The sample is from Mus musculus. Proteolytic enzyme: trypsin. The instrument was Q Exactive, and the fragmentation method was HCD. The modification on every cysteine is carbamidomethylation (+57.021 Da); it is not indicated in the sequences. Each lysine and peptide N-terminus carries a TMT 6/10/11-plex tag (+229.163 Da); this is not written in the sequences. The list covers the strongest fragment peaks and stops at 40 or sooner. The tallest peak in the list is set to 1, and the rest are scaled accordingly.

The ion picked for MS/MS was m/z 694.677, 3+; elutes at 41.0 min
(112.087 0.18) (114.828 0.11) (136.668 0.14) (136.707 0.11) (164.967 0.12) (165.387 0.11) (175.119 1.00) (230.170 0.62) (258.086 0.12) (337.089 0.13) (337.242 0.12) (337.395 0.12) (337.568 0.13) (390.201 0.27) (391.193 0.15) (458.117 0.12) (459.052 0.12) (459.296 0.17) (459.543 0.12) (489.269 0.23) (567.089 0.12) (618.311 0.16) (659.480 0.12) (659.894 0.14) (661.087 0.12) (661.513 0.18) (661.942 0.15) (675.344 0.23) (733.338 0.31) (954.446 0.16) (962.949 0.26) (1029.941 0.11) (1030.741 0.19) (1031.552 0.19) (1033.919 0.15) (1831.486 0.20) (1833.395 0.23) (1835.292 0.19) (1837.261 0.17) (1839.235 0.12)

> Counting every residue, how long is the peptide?
Peptide length = 13 residues.

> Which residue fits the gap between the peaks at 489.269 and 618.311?
The distance between the peaks is 129.042, which fits the residue mass of glutamate (E), 129.043.

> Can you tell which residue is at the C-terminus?
Arginine, i.e. R.

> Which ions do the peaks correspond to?
  175.12 y1
  391.19 y3
  675.34 y9 2+
  390.20 b1
  489.27 b2
  618.31 b3
  733.34 b4
  112.09 imm(R-NH3)
  230.17 tag ion

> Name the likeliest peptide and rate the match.
1. CVEDNTEQKETDR	0.99

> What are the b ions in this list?
b1, b2, b3 and b4.

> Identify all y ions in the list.
y1, y3 and y9.

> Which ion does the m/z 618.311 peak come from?
That peak, m/z 618.311, is b3: the first 3 residues (CVE), charge 1+.

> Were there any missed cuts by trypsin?
Count: 1. Location: after K9.